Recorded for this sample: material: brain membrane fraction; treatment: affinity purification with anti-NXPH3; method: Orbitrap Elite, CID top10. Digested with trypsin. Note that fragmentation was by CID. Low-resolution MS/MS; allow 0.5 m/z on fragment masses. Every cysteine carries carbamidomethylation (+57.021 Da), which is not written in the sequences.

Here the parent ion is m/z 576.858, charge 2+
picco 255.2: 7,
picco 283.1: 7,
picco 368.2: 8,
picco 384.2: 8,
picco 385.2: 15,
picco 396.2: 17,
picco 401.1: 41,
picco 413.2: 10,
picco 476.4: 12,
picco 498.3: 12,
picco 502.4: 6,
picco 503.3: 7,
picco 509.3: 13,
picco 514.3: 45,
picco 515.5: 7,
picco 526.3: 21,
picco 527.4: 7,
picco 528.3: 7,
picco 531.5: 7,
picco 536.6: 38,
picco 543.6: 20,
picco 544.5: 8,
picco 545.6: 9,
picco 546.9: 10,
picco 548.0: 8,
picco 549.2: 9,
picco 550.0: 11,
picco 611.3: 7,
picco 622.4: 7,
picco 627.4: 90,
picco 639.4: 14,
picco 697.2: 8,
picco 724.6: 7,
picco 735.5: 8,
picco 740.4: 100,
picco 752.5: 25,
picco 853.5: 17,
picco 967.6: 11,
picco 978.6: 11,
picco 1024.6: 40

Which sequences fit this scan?
KGNIILIPER (99%)

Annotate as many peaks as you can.
283.1 (b3-NH3); 384.2 (y3-NH3); 385.2 (a4); 396.2 (b4-NH3); 401.1 (y3); 413.2 (b4); 498.3 (a5); 509.3 (b5-NH3); 514.3 (y4); 515.5 (y4 M+1); 526.3 (b5); 527.4 (b5 M+1); 611.3 (a6); 622.4 (b6-NH3); 627.4 (y5); 639.4 (b6); 724.6 (a7); 735.5 (b7-NH3); 740.4 (y6); 752.5 (b7); 853.5 (y7); 967.6 (y8); 978.6 (b9); 1024.6 (y9)

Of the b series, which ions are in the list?
b4, b5, b6, b7 and b9.

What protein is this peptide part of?
Phospholipid phosphatase-related protein type 4 (Plppr4, Q7TME0, Mus musculus), residues 734 to 743 (not unique: other genes encoding it, 1).

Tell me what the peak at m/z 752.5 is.
The peak at m/z 752.5 belongs to b7, i.e. the first 7 residues (KGNIILI), charge 1+.

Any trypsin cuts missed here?
1, after K1.